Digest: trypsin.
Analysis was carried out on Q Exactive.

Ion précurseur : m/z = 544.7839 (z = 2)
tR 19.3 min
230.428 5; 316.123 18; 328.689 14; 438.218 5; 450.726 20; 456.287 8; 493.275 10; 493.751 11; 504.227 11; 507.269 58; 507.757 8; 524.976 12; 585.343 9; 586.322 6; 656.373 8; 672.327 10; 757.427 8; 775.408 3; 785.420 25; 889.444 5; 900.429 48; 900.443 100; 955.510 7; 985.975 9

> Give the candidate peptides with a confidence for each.
ISRVEAEDLG
ID confidence: 99%

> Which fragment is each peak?
mz,ion
900.44,b8
507.27,b9++
785.42,b7
450.73,b8++
328.69,b6++
504.23,y5
585.34,b5
656.37,b6
456.29,b4

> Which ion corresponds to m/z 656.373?
The peak at m/z 656.373 is assigned to b6, which represents the first 6 residues (ISRVEA), charge 1+.